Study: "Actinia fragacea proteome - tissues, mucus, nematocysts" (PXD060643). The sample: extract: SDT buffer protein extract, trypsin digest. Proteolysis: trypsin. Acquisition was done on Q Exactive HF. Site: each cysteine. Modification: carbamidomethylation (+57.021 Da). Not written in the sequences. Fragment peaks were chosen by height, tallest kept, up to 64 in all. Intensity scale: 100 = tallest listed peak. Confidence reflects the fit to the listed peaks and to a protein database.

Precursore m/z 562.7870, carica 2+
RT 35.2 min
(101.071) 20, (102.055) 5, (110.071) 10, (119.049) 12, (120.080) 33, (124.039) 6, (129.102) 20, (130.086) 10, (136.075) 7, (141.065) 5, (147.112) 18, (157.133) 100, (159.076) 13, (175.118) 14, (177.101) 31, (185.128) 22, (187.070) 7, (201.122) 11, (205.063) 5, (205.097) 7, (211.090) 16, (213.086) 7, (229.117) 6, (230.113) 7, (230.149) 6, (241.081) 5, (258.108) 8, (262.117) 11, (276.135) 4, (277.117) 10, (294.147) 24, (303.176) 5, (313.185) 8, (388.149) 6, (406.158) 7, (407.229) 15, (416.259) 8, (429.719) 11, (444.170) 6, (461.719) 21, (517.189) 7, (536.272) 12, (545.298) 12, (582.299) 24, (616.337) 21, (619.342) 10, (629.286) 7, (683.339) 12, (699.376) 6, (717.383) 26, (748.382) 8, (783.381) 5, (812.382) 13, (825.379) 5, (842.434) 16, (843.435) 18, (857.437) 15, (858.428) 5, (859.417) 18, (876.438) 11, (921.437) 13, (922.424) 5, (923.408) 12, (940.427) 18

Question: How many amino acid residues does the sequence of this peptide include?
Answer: Length: 9 residues.

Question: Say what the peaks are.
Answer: [(147.112, "y1"), (294.147, "y2"), (407.229, "y3"), (536.272, "y4"), (683.339, "y5"), (812.382, "y6"), (185.128, "b2"), (313.185, "b3"), (129.102, "y1-H2O"), (130.086, "y1-NH3"), (230.149, "y2-CH4SO"), (276.135, "y2-H2O"), (277.117, "y2-NH3"), (619.342, "y5-CH4SO"), (748.382, "y6-CH4SO"), (876.438, "y7-CH4SO"), (922.424, "y7-H2O"), (923.408, "y7-NH3"), (461.719, "y7-H2O++"), (157.133, "a2"), (388.149, "int. EFE-H2O"), (406.158, "int. EFE"), (101.071, "imm. Q"), (102.055, "imm. E"), (120.080, "imm. F")]

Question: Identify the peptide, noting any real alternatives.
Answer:
1. AIQEFEIM[Oxidation]K (99%)